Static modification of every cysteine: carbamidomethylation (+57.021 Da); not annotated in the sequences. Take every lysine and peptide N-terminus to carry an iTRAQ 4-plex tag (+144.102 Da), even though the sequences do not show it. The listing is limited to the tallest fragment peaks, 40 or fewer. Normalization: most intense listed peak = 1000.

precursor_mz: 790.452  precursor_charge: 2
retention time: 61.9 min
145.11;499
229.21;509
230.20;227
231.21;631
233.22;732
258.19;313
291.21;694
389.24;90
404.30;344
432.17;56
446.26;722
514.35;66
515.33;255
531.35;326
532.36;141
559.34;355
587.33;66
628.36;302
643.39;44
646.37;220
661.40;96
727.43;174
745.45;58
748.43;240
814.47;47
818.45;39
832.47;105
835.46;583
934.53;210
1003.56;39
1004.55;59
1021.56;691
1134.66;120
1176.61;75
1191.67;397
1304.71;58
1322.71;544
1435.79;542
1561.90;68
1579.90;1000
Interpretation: LMGISVSSEQIK
Reliability: 99%
Alternative assignments: none
Modifications: only the fixed ones
Chemical formula: C63[13C]6H122N16[15N]2O21S
Calculated mass: 1578.8895 Da
Cleavages seen: 11 of 11
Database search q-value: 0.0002
Organism: Neisseria gonorrhoeae
Observed mass: 1578.889 Da
Order taken from the database: none
Interpreted peaks: 291.21 = y1, 404.30 = y2, 532.36 = y3, 661.40 = y4, 748.43 = y5, 835.46 = y6, 934.53 = y7, 1021.56 = y8, 1134.66 = y9, 1191.67 = y10, 1322.71 = y11, 258.19 = b1, 389.24 = b2, 446.26 = b3, 559.34 = b4, 646.37 = b5, 832.47 = b7, 1176.61 = b10, 514.35 = y3-H2O, 515.33 = y3-NH3, 643.39 = y4-H2O, 1003.56 = y8-H2O, 1004.55 = y8-NH3, 587.33 = y10-H2O++, 1304.71 = y11-H2O, 628.36 = b5-H2O, 727.43 = b6-H2O, 814.47 = b7-H2O, 230.20 = a1, 531.35 = a4, 1579.90 = p, 432.17 = internal-SSEQ, 145.11 = whole tag

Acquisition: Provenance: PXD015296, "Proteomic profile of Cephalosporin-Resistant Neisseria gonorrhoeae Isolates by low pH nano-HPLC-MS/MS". Species of origin: Neisseria gonorrhoeae. Sample details: material: cells; medium: GC agar; time: 20 h growth; extract: whole-cell lysate, tryptic peptides; itraq channels: reference strain ATCC 49226 (114) and three cephalosporin-resistant clinical isolates (115, 116, 117). Protease: trypsin. Analysis was carried out on Q Exactive.